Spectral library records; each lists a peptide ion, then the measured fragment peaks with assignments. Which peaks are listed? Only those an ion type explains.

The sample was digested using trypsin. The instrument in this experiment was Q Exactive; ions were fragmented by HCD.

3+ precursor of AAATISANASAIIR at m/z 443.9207
115.087 43 a2
143.081 51 b2
158.092 15 y1-NH3
175.119 100 y1
214.118 13 b3
271.175 11 y2-NH3
288.203 47 y2
297.155 19 b4-H2O
315.165 16 b4
401.286 43 y3
472.324 64 y4
497.273 11 b6-H2O
559.356 72 y5
630.393 31 y6
744.435 14 y7
902.501 21 y9
P(correct): 0.99

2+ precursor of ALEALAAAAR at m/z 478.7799
86.097 100 imm L/I
102.055 4 imm E
157.133 45 a2
175.119 19 y1
185.128 36 b2
314.170 11 b3
317.191 6 y3
385.207 6 b4
388.230 14 y4
459.268 25 y5
572.350 15 y6
643.387 20 y7
772.433 21 y8
P(correct): 0.99